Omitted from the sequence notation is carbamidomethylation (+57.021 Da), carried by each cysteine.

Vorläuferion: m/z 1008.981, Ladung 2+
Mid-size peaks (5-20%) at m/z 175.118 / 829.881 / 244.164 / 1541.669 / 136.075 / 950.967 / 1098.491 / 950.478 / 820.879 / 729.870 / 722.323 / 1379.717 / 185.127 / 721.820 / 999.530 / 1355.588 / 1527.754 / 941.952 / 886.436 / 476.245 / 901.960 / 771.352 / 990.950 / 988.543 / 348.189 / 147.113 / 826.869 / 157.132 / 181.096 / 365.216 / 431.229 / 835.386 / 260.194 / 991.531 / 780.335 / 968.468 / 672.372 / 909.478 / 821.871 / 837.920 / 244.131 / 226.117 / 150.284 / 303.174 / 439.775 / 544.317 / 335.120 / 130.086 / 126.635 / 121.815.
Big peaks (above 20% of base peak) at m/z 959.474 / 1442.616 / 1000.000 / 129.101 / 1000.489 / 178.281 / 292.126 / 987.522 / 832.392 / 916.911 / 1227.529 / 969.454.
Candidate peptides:
  ALYQVSQEEHCQLQQR | confident, 99%
Formula: C84H133N27O29S | Share of listed intensity explained: 35% | Bond coverage: 14 of 15 | Taxon: Mus musculus | Measured neutral mass: 2015.947 Da
Annotated peaks:
* 175.118 = y1
* 303.174 = y2
* 431.229 = y3
* 544.317 = y4
* 672.372 = y5
* 832.392 = y6
* 969.454 = y7
* 1098.491 = y8
* 1227.529 = y9
* 1355.588 = y10
* 1442.616 = y11
* 721.820 = y11(2+)
* 1541.669 = y12
* 771.352 = y12(2+)
* 835.386 = y13(2+)
* 916.911 = y14(2+)
* 185.127 = b2
* 348.189 = b3
* 476.245 = b4
* 826.869 = y13-NH3(2+)
* 157.132 = a2
* 136.075 = immonium Y
* 722.323 = y11(2+) isotope

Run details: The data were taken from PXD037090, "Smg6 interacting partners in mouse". The sample was taken from Mus musculus. Experimental condition: material: chromatoid body from testis; genotype: control (Smg6 floxed, Ngn3-Cre negative); extract: DDX4 immunoprecipitation (chromatoid body isolation). The peptides come from proteins digested with trypsin. Instrument used: LTQ Orbitrap Elite. Fragmentation used: HCD.